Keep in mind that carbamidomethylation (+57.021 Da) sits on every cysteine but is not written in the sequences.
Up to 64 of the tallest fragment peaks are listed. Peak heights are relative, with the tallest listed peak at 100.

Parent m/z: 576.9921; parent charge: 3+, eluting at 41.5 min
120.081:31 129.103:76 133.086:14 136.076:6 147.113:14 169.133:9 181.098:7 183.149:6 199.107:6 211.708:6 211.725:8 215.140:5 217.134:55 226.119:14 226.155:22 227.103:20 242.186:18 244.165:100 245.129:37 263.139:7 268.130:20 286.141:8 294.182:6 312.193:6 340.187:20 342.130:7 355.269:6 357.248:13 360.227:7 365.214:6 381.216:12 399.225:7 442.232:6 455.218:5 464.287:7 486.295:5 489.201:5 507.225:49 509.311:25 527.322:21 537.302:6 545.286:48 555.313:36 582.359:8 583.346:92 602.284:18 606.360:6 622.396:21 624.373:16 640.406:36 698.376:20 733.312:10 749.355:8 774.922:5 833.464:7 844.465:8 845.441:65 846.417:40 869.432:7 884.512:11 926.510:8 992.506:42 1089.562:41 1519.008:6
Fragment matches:
- y2, 244.165
- y5, 583.346
- y1-H2O, 129.103
- y7, 845.441
- int(PF-CO), 217.134
- int(PFFD), 507.225
- y9++, 545.286
- y8, 992.506
- y9, 1089.562
- int(PF), 245.129
- b6, 640.406
- imm(F), 120.081
- b5-H2O, 509.311
- y2-H2O, 226.155
- b6-H2O, 622.396
- b5, 527.322
- int(PQ(+0.98)I), 340.187
- int(PQ(+0.98)), 227.103
- int(SPT-H2O), 268.130
- y6, 698.376
- b2, 242.186
- y1, 147.113
- y3, 357.248
- b8, 884.512
- int(SPT), 286.141
- int(SPTI), 399.225
- int(PT-H2O), 181.098
- b7-H2O++, 360.227
- int(DPQ(+0.98)), 342.130
- int(PT), 199.107
- b3-NH3, 312.193
- int(TI), 215.140
- int(FDPQ(+0.98)), 489.201
- y4, 486.295
Matches:
  LKSPTIPFFDPQ(+0.98)IPK | 0.99
Modified residues: deamidation on Q12
Chemical formula: C84H129N17O22
Theoretical neutral mass: 1727.9498 Da
Mass error: +2.7 ppm
From protein: Beta-casein (CSN2, P05814)
Organism: Homo sapiens
Measured neutral mass: 1727.954 Da
Order taken from the database: L1-K2, S3-T5

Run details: The sample was taken from Homo sapiens. Conditions of this sample: material: breast milk. Fragmented using HCD.